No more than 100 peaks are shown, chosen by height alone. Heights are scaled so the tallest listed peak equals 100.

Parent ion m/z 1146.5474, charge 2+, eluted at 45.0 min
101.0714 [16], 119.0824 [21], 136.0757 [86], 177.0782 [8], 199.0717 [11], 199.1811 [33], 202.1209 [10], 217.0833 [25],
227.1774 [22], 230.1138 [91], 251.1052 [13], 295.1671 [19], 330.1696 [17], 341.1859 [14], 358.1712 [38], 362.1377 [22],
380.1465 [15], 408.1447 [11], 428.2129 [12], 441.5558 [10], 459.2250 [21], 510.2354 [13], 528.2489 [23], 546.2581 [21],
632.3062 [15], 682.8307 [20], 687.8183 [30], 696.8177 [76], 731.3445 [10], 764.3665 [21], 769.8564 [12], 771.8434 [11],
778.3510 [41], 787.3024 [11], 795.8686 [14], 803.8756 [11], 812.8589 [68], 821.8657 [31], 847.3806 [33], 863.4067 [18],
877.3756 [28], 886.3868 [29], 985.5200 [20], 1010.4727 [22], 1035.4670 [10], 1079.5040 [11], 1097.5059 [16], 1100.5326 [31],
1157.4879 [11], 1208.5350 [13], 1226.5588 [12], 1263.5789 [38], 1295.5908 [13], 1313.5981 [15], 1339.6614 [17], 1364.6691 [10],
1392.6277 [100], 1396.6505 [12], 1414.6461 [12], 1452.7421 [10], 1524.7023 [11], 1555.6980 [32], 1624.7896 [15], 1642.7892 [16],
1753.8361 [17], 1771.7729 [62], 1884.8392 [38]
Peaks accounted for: Q immonium (101.0714); Y immonium (136.0757); int. SE-H2O (199.0717); int. LL-CO (199.1811); a2 (202.1209); int. SE (217.0833); int. LL (227.1774); b2 (230.1138); int. YS (251.1052); y2 (295.1671); b3 (358.1712); int. EYS-H2O (362.1377); int. EYS (380.1465); int. SPDK (428.2129); b4 (459.2250); b5-H2O (528.2489); b5 (546.2581); b11^2 (632.3062); b12-H2O^2 (687.8183); b12^2 (696.8177); b13^2 (778.3510); b14-H2O^2 (812.8589); b14^2 (821.8657); b15-H2O^2 (877.3756); b15^2 (886.3868); b10 (1100.5326); b11 (1263.5789); b12 (1392.6277); b13 (1555.6980); b15 (1771.7729); b16 (1884.8392)
Hits:
  TQQTSPDKVDYEYSELLLY, near certain
Modifications: none
Chemical formula: C103H154N22O37
Precursor error: -1.9 ppm
Matched intensity: 68%
Backbone bonds with an ion: 12 of 18
Source protein: N-alpha-acetyltransferase 15, NatA auxiliary subunit (NAA15, Q9BXJ9)
Neutral mass: 2291.080 Da
Specificity: one end was not made by the enzyme
Order not shown by the fragments: T1-Q2, P6-D10, L18-Y19

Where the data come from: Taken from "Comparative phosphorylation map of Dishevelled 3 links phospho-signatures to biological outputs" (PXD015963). The origin of the sample is Homo sapiens. Enzymatic digestion was performed using trypsin. Setup: LTQ Orbitrap Elite, HCD.